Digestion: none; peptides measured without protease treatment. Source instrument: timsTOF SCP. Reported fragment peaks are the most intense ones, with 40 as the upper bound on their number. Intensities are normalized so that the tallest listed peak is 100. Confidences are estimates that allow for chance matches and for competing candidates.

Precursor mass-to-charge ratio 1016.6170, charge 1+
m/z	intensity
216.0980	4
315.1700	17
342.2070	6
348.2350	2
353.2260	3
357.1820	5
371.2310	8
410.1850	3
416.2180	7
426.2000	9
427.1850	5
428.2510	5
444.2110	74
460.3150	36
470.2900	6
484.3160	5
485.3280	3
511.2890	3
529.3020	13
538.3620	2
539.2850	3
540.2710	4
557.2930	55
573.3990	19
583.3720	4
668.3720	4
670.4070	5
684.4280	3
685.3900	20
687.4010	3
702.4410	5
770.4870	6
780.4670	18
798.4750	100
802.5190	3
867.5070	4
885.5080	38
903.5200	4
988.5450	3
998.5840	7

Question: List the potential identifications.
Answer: SQVEIKLSL, near certain

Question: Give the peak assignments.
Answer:
b2	216.0980
b3	315.1700
internal-VEI	342.2070
internal-QVE	357.1820
internal-EIK	371.2310
a4	416.2180
b4-H2O	426.2000
b4-NH3	427.1850
b4	444.2110
y4	460.3150
internal-EIKL	484.3160
internal-EIKL isotope	485.3280
a5	529.3020
b5-H2O	539.2850
b5-NH3	540.2710
b5	557.2930
y5	573.3990
y6-H2O	684.4280
b6	685.3900
y6	702.4410
a7	770.4870
b7-H2O	780.4670
b7	798.4750
b8	885.5080
precursor-H2O	998.5840